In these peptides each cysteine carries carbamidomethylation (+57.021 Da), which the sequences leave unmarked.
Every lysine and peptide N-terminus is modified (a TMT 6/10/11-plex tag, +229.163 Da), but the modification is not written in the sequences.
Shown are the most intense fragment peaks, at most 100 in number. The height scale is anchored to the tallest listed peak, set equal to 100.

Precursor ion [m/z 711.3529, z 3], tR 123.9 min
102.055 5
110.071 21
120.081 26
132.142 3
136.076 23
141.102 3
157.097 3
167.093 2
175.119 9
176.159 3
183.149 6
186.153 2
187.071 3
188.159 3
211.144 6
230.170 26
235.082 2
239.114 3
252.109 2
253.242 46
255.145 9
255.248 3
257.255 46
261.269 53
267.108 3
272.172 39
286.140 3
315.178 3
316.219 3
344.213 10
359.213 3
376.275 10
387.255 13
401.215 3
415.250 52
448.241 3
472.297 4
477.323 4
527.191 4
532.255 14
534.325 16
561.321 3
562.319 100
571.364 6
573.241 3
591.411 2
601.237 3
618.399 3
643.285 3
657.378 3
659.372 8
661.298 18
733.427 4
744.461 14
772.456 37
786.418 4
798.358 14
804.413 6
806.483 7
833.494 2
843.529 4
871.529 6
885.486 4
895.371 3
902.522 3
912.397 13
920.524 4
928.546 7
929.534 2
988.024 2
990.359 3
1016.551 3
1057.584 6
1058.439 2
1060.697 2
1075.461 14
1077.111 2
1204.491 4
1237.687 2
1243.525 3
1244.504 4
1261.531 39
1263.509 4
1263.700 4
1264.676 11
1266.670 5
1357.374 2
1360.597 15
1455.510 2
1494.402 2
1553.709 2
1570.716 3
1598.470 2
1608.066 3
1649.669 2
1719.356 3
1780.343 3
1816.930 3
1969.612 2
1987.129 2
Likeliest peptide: NAFPLVGEYNHEMEPR
Reliability: 99%
Modified residues: only the fixed ones; Elemental formula: C92[13C]4H143N24[15N]O28S; Theoretical neutral mass: 2131.0360 Da; Bond coverage: 15 of 15; Protein: Protein disulfide-isomerase (MGAL_10B042352, A0A8B6BL85); Residues: 365-380; Organism: Mytilus galloprovincialis; Residues whose order the peaks leave open: none
Marked peaks: y1 at 175.119 | y2 at 272.172 | y3 at 401.215 | y4 at 532.255 | y5 at 661.298 | y6 at 798.358 | y7 at 912.397 | y8 at 1075.461 | y10 at 1261.531 | y11 at 1360.597 | b1 at 344.213 | b2 at 415.250 | b3 at 562.319 | b4 at 659.372 | b5 at 772.456 | b6 at 871.529 | b7 at 928.546 | b8 at 1057.584 | y2-NH3 at 255.145 | y5-H2O at 643.285 | y7-NH3 at 895.371 | y8-NH3 at 1058.439 | y10-H2O at 1243.525 | y10-NH3 at 1244.504 | y13-NH3 at 1553.709 | a1 at 316.219 | a2 at 387.255 | a3 at 534.325 | a5 at 744.461 | a6 at 843.529 | internal VG at 157.097 | internal PL-CO at 183.149 | internal GE at 187.071 | internal PL at 211.144 | internal HE-CO at 239.114 | internal NH at 252.109 | internal HE at 267.108 | internal VGE at 286.140 | internal HEME at 527.191 | immonium E at 102.055 | immonium H at 110.071 | immonium F at 120.081 | immonium Y at 136.076 | cleaved tag at 230.170

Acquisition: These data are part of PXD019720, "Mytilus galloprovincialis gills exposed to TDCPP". Organism of origin: Mytilus galloprovincialis. Conditions of this sample: run type: fraction series; material: gills; mixed conditions: control, solvent control (acetone) and TDCPP 10 µg/L at 7 and 28 days; extract: high pH reversed-phase peptide fraction; fraction: fraction 4. The proteins were cleaved with trypsin. Mass spectrometer used: LTQ Orbitrap Elite.